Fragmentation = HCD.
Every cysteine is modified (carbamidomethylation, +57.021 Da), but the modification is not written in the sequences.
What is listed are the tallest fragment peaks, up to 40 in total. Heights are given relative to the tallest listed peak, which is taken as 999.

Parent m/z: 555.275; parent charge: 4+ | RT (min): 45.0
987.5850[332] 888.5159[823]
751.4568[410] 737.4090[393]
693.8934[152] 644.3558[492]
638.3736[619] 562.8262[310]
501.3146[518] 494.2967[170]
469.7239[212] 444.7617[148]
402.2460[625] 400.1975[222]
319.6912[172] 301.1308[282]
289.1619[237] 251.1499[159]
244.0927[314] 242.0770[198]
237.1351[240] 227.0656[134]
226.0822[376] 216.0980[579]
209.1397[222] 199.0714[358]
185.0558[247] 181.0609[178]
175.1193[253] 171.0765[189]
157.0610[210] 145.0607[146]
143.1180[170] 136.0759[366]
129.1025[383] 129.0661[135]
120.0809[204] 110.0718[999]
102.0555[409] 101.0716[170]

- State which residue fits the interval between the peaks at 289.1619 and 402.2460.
  Delta = 113.0841; match: leucine or isoleucine (L/I) (residue mass 113.0841).

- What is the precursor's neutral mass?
  Taking the proton mass 1.00728 off the m/z and then multiplying by 4 gives 2217.071 Da.

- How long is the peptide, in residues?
  The peptide is 21 residues long.

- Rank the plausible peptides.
  NEGSDGGQSVYHVHLHVLGGR (99%)

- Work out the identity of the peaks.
  m/z 101.0716: immonium Q
m/z 102.0555: immonium E
m/z 110.0718: immonium H
m/z 136.0759: immonium Y
m/z 145.0607: int(GS)
m/z 175.1193: y1
m/z 209.1397: int(HV-CO)
m/z 216.0980: a2
m/z 226.0822: b2-H2O
m/z 227.0656: b2-NH3
m/z 237.1351: int(HV)
m/z 244.0927: b2
m/z 251.1499: int(HL)
m/z 289.1619: y3
m/z 301.1308: int(YH)
m/z 319.6912: y6(2+)
m/z 400.1975: int(VYH)
m/z 402.2460: y4
m/z 444.7617: y8(2+)
m/z 494.2967: y9(2+)
m/z 501.3146: y5
m/z 562.8262: y10(2+)
m/z 638.3736: y6
m/z 644.3558: y11(2+)
m/z 693.8934: y12(2+)
m/z 737.4090: y13(2+)
m/z 751.4568: y7
m/z 888.5159: y8
m/z 987.5850: y9

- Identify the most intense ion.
  m/z 110.0718 is immonium H: the immonium ion of histidine.

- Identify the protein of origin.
  Adenosine 5'-monophosphoramidase HINT1 (HINT1, P49773), residues 99 to 119.

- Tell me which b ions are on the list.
  b2.